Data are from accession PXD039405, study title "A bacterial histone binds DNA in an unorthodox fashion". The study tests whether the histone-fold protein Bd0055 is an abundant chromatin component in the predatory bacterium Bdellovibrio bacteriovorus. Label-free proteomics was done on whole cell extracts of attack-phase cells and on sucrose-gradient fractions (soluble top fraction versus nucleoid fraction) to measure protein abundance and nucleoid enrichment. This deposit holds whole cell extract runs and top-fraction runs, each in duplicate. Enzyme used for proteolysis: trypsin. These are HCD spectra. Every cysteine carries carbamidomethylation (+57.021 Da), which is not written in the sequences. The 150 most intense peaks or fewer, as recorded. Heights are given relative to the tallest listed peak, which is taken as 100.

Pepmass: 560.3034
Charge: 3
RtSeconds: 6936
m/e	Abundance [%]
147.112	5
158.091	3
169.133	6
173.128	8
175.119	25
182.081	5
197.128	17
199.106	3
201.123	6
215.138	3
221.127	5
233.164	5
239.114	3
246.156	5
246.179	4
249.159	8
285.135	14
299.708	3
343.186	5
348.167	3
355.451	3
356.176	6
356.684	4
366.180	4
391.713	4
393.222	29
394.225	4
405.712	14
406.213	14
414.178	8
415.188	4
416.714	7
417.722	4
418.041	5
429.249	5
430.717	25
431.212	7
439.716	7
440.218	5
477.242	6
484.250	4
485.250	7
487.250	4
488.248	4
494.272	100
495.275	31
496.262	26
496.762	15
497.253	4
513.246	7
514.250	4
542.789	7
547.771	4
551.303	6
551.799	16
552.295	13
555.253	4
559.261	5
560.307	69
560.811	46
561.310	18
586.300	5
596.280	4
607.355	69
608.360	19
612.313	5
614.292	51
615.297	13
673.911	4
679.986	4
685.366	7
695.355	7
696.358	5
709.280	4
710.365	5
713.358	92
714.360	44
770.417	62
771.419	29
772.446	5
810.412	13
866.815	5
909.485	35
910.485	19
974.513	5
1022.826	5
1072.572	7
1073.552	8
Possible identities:
#1 TVFHEVPVYLTFAR (very strong)
Mods: none
Formula: C81H119N19O20
Error: +0.3 ppm
Share of listed intensity explained: 64%
Bonds covered: 11 of 13
Protein match: Uncharacterized protein (Bd3433, Q6MHV2)
Observed mass: 1677.888 Da
Residues whose order the peaks leave open: T1-V2, F3-H4
Matched peaks: 158.09 is y1-NH3; 169.13 is int(VP-CO); 173.13 is a2; 175.12 is y1; 197.13 is int(VP); 201.12 is b2; 215.14 is int(LT); 246.16 is y2; 285.14 is int(FH); 393.22 is y3; 394.23 is y3+i; 405.71 is b7^2; 406.21 is b7^2+i; 414.18 is int(FHE); 477.24 is y4-NH3; 485.25 is b4; 494.27 is y4; 495.28 is y4+i; 513.25 is int(VFHE); 514.25 is int(VFHE)+i; 586.30 is a5; 596.28 is b5-H2O; 607.36 is y5; 608.36 is y5+i; 614.29 is b5; 615.30 is b5+i; 685.37 is a6; 695.36 is b6-H2O; 696.36 is b6-H2O+i; 713.36 is b6; 714.36 is b6+i; 770.42 is y6; 771.42 is y6+i; 810.41 is b7; 909.49 is b8; 910.49 is b8+i